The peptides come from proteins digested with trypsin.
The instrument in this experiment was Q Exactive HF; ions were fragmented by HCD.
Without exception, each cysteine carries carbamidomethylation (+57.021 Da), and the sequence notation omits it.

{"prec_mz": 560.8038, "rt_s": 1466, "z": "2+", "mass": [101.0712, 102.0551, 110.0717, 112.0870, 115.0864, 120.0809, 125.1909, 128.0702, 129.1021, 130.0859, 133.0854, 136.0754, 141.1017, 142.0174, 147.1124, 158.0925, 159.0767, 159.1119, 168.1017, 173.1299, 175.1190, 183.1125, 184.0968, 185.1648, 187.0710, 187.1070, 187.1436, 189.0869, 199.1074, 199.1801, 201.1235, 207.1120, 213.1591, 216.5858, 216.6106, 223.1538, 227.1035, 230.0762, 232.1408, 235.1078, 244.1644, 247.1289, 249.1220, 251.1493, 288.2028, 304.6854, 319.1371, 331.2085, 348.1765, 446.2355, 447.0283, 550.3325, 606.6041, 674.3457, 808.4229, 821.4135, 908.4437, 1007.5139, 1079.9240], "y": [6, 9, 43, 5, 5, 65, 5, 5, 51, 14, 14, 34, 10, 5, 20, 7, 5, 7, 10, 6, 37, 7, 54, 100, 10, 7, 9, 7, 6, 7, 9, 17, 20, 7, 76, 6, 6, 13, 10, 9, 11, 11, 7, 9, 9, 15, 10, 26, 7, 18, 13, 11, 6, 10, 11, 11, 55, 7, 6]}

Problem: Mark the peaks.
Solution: 112.09 Imm-R-NH3 | 120.08 Imm-F | 158.09 y1-NH3 | 175.12 y1 | 185.16 a2 | 213.16 b2 | 232.14 y2 | 331.21 y3 | 446.24 y4 | 674.35 y5 | 821.41 y6 | 908.44 y7 | 1007.51 y8

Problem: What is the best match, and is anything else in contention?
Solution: LVSFK(succ)DVGR
Match probability: 90%
Next best: none close

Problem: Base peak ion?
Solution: Peak at m/z 185.1648, assigned a2: the first 2 residues (LV), charge 1+, minus CO.

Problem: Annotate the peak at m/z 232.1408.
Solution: m/z 232.1408 is due to y2, that is, the last 2 residues (GR), charge 1+.

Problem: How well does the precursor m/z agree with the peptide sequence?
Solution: The calculated m/z comes out at 560.8035, for an error of +0.6 ppm.